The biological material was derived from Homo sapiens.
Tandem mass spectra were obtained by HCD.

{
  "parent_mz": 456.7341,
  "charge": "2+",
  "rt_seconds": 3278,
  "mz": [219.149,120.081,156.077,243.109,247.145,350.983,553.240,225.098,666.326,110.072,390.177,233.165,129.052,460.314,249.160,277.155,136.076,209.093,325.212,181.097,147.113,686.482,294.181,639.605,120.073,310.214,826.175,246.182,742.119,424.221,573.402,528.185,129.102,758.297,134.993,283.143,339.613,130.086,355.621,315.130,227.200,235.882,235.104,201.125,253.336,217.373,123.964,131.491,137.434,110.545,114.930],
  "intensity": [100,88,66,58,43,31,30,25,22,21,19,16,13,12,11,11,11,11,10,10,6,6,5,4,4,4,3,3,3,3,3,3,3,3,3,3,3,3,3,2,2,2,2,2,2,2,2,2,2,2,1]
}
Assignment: VFIYFSH
Estimated confidence: 98%
Chemical formula: C47H61N9O10
Monoisotopic mass: 911.4541 Da
Precursor error: -0.5 ppm
Matched intensity: 73%
Backbone bonds with an ion: 5 of 6
Precursor neutral mass: 911.454 Da
Residues the ladder does not order: V1-F2
Marked peaks: y1 = 156.08, y2 = 243.11, y3 = 390.18, y4 = 553.24, y5 = 666.33, b2 = 247.15, y2-H2O = 225.10, a2 = 219.15, internal IY-CO = 249.16, internal IY = 277.16, internal FIY = 424.22, imm(H) = 110.07, imm(F) = 120.08, imm(Y) = 136.08